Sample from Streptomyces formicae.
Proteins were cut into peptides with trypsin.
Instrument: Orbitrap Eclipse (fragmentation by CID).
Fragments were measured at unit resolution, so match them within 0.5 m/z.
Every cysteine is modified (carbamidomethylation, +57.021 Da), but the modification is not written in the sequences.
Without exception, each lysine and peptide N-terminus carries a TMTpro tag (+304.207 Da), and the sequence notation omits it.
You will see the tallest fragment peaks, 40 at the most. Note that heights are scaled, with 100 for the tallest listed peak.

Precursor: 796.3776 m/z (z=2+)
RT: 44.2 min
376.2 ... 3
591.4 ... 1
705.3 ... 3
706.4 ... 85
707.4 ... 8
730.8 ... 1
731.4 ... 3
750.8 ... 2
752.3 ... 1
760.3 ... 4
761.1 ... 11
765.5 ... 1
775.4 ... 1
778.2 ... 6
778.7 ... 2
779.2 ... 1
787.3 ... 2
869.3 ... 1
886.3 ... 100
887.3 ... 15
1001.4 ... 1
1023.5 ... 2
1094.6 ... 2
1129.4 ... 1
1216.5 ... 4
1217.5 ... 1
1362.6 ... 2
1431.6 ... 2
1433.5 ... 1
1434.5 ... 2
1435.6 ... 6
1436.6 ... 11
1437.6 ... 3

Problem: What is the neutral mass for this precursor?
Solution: 1590.741 Da, i.e. (m/z − 1.00728) × 2.

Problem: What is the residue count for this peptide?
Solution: Peptide length = 11 residues.

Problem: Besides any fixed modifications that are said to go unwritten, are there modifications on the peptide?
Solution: None to report.

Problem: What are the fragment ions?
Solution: 886.3 is y7; 1216.5 is y10 +SQD; 376.2 is b1 +A; 591.4 is b3 +SQ; 706.4 is b4 +D; 1023.5 is b7 +PGY; 1094.6 is b8 +A; 787.3 is parent-H2O++; 707.4 is b4 isotope; 887.3 is y7 isotope; 1217.5 is y10 isotope

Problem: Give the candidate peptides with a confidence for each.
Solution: ASQDPGYACYR (prob. 99%)

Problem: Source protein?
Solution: exo-alpha-sialidase (KY5_6912c, A0A291QJD6), residues 49 to 59.